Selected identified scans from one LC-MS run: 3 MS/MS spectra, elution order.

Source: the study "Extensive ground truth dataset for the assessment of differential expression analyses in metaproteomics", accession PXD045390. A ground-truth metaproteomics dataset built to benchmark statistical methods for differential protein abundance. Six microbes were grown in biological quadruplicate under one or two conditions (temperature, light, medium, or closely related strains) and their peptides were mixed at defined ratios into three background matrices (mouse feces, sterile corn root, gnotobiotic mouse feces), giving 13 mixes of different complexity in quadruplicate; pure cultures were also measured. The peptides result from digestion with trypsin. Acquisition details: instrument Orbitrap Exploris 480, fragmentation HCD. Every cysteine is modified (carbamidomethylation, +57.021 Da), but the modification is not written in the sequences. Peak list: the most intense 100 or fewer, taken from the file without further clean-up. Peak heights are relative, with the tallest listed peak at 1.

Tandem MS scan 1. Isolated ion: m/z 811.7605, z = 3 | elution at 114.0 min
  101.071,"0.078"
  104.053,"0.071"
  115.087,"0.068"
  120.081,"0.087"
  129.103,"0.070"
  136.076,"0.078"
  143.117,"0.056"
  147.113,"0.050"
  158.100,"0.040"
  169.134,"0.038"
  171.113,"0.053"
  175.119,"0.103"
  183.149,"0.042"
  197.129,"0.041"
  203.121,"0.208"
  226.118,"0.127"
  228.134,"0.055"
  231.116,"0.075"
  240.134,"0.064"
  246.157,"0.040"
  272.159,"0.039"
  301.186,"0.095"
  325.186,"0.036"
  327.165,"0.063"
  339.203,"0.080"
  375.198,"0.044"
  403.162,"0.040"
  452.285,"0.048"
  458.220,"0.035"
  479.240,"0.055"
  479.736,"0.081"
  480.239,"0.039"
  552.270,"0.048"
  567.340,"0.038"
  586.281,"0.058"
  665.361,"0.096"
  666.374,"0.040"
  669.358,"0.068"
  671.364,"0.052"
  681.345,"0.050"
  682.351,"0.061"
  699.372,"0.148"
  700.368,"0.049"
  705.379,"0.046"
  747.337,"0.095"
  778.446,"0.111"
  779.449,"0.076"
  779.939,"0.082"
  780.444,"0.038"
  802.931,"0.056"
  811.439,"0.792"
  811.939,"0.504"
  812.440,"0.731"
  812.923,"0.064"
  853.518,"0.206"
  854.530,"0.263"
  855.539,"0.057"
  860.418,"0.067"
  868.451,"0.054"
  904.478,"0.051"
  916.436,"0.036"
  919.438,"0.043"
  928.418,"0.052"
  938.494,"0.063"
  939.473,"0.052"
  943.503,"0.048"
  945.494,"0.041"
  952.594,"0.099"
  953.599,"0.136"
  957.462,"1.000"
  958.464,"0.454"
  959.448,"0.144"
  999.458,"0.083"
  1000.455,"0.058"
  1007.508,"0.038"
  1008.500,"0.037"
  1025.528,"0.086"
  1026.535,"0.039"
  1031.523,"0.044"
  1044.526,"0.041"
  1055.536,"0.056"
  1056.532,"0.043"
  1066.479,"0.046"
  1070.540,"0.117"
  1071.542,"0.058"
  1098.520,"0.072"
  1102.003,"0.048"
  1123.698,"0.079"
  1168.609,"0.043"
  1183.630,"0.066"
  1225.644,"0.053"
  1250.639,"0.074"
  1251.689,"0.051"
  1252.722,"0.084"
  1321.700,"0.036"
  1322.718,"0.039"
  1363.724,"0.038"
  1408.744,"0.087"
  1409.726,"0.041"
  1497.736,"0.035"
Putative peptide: GITADQLPAASPQLLPLNEEAER, probability 99%
Mass error: +2.0 ppm | Explained intensity: 33% | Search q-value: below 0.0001 | Order not shown by the fragments: G1-I2, A4-D5, P8-A10, P12-Q13, N18-E20, A21-E22
Labelled peaks: imm. Q at 101.071, a2 at 143.117, b2 at 171.113, y1 at 175.119, internal PAA at 240.134, b3 at 272.159, b4-H2O at 325.186, internal PAAS at 327.165, internal QLP at 339.203, y3 at 375.198, internal PQLL at 452.285, b5 at 458.220, y8(2+) at 479.240, b6 at 586.281, b7 at 699.372, b7 isotope at 700.368, y6 at 747.337, y7 at 860.418, b10 at 938.494, y8 at 957.462, y8 isotope at 958.464, b11-H2O at 1007.508, b11 at 1025.528, b11 isotope at 1026.535, y9 at 1070.540, y9 isotope at 1071.542, y10 at 1183.630, b13 at 1250.639, b14 at 1363.724, y12 at 1408.744

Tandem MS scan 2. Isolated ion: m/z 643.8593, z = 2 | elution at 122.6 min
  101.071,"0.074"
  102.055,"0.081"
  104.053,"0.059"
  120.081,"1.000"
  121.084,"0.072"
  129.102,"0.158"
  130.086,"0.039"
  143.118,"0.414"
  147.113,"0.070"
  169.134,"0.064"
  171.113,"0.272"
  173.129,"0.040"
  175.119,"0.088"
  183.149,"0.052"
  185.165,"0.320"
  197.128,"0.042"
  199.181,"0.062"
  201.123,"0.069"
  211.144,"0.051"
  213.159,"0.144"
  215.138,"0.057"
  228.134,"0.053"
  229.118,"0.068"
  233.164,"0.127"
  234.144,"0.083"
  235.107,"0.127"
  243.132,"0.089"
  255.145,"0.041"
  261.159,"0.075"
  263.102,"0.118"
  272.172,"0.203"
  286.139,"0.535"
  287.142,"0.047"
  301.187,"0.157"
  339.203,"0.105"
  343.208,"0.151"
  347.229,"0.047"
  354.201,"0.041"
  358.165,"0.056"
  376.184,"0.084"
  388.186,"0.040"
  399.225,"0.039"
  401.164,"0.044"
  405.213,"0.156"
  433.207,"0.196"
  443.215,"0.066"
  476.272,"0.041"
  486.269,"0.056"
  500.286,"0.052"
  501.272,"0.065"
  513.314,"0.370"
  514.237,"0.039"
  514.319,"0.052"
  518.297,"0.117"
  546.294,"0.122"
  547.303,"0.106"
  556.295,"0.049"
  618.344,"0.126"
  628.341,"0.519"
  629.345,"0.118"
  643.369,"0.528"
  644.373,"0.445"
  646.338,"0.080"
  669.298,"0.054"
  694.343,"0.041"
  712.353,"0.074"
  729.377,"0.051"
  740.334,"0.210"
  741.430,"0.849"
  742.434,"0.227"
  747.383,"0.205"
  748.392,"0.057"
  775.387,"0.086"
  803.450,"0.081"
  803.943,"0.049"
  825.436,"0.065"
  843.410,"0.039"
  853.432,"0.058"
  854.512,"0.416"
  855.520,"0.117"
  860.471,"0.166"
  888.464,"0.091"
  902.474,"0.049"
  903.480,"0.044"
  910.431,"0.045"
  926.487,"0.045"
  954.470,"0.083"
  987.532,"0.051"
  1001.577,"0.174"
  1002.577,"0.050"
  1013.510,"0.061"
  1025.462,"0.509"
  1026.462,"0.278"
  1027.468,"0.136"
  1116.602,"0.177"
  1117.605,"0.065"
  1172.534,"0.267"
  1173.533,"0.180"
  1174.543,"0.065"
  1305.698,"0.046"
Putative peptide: GLDFLLDGLAPR, probability 99%
Mass error: +0.8 ppm | Explained intensity: 52% | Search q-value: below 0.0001 | Order not shown by the fragments: G1-L2, G8-L9
Labelled peaks: imm. F at 120.081, imm. F isotope at 121.084, a2 at 143.118, b2 at 171.113, y1 at 175.119, internal LD-CO at 201.123, internal LD at 229.118, internal FL-CO at 233.164, internal DF-CO at 235.107, y2-NH3 at 255.145, internal FL at 261.159, internal DF at 263.102, y2 at 272.172, b3 at 286.139, b3 isotope at 287.142, internal GLAP at 339.203, y3 at 343.208, internal LDF at 376.184, internal LLDG at 399.225, a4 at 405.213, b4 at 433.207, y5 at 513.314, y5 isotope at 514.319, a5 at 518.297, b5 at 546.294, y6 at 628.341, y6 isotope at 629.345, y7 at 741.430, y7 isotope at 742.434, y8 at 854.512, y8 isotope at 855.520, y9 at 1001.577, y9 isotope at 1002.577, y10 at 1116.602, y10 isotope at 1117.605

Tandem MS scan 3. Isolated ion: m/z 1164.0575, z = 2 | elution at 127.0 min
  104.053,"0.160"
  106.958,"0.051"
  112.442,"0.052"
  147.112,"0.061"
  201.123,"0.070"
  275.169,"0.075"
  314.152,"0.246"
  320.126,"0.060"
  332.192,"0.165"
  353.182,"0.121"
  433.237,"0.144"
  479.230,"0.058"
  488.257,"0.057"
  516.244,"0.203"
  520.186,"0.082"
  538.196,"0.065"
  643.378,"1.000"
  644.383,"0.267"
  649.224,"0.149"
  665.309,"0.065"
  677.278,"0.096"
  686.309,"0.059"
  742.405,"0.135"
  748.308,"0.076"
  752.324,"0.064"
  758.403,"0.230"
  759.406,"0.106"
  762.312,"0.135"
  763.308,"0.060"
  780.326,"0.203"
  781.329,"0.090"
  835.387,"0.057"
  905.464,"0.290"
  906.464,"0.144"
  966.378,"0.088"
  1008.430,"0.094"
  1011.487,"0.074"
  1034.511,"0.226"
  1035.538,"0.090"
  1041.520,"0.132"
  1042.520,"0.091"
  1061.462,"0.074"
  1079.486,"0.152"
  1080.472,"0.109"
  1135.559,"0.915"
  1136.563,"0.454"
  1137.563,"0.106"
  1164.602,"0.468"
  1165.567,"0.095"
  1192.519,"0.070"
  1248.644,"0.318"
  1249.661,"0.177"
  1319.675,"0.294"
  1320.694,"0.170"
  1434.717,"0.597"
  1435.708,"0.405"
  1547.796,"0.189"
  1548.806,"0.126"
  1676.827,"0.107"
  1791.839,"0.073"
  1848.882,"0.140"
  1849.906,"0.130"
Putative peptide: ISMFGDEIDAITEFDPLTGQK, probability 99%
Mass error: -1.5 ppm | Explained intensity: 69% | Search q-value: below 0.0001 | Order not shown by the fragments: I1-S2, M3-F4, P16-L17
Labelled peaks: imm. M at 104.053, y1 at 147.112, b2 at 201.123, y2 at 275.169, b3-H2O at 314.152, internal FGD at 320.126, y3 at 332.192, y4 at 433.237, b4 at 479.230, y6 at 643.378, y6 isotope at 644.383, a7 at 752.324, y7 at 758.403, y7 isotope at 759.406, b7-H2O at 762.312, b7-H2O isotope at 763.308, b7 at 780.326, b7 isotope at 781.329, y8 at 905.464, y8 isotope at 906.464, b9 at 1008.430, y9 at 1034.511, b10-H2O at 1061.462, b10 at 1079.486, y10 at 1135.559, y10 isotope at 1136.563, y10 2nd isotope at 1137.563, y11 at 1248.644, y12 at 1319.675, y13 at 1434.717, y14 at 1547.796, y14 isotope at 1548.806, y15 at 1676.827, y16 at 1791.839, y17 at 1848.882